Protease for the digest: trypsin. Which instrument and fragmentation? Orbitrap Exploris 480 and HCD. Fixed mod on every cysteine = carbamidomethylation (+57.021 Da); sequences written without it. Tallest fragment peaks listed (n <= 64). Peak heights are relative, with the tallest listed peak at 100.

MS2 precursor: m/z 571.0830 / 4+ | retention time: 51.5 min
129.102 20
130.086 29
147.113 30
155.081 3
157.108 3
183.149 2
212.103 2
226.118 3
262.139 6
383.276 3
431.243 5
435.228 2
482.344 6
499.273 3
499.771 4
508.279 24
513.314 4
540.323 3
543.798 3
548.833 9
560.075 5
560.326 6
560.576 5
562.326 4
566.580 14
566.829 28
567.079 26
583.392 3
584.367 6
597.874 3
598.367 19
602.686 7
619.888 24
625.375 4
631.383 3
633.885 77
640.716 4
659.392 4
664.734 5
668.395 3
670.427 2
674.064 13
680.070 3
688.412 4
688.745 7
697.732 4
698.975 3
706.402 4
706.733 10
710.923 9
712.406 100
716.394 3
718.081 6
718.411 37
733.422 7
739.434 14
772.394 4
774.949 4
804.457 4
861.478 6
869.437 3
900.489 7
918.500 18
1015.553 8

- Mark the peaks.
  147.113 is y1 +K, 262.139 is y2 +D, 733.422 is y6, 804.457 is y7 +A, 861.478 is y8 +G, 431.243 is y8++, 918.500 is y9 +G, 1015.553 is y10 +P, 508.279 is y10++, 543.798 is y11++ +A, 900.489 is y18++, 383.276 is b3 +RLL, 482.344 is b4 +V, 583.392 is b5 +T, 670.427 is b6 +S, 513.314 is b9++ +QAR, 548.833 is b10++ +A, 598.367 is b11++ +V, 633.885 is b12++ +A, 710.923 is b14++ +PG, 739.434 is b15++ +G, 774.949 is b16++ +A, 602.686 is b18+++ +TR, 674.064 is b20+++ +LT, 712.406 is b21+++ +D, 129.102 is y1-H2O, 130.086 is y1-NH3, 716.394 is y6-NH3, 499.273 is y10-H2O++, 499.771 is y10-NH3++, 540.323 is b10-NH3++, 625.375 is b12-NH3++, 566.580 is p-H2O++++, 566.829 is p-NH3++++, 155.081 is int. PG, 212.103 is int. PGG, 226.118 is int. APG, 567.079 is p-NH3++++ iso1

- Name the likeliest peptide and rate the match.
  RLLVTSQARAVAPGGATRLTDK, 99%

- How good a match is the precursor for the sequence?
  Calculation gives m/z 571.0829, hence an error of +0.1 ppm.

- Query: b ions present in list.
  b3, b4, b5, b6, b9, b10, b11, b12, b14, b15, b16, b18, b20 and b21.

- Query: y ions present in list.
  y1, y2, y6, y7, y8, y9, y10, y11 and y18.